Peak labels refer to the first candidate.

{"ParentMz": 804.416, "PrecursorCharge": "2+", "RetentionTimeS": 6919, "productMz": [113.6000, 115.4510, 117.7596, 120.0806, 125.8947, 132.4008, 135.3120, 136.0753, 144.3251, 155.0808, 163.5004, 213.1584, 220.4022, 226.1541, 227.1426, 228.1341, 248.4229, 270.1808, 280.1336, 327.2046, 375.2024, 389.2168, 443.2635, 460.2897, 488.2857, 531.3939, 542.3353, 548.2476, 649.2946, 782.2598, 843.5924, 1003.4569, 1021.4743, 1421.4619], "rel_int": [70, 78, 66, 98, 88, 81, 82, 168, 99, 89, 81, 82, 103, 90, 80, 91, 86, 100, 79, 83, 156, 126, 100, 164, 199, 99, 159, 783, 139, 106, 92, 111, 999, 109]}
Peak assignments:
y5 548.25
y6 +T 649.29
y10 1021.47
b3 +GVL 270.18
b5 +FA 488.29
y10-H2O 1003.46
a5 460.29
internal-PG 155.08
internal-VL 213.16
imm(F) 120.08
Candidates: {"GVLFAVPGAFTPGC[Carbamidomethyl]SK": "probable"}
Modifications: carbamidomethylation on C14; Chemical formula: C74H114N18O20S; Calculated mass: 1606.8177 Da; Share of listed intensity explained: 54%; Protein match: Peroxiredoxin-5 (PRDX5, G0T336); Measured neutral mass: 1606.817 Da; Order not shown by the fragments: G1-L3, F4-A5, P7-F10, P12-K16

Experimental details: The sample was taken from Sparus aurata. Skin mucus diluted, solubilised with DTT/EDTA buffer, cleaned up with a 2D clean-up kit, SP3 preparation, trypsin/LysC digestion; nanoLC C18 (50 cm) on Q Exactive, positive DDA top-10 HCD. Recorded for this sample: material: skin mucus; treatment: hypoxia. The proteins were cleaved with trypsin. Source instrument: Q Exactive.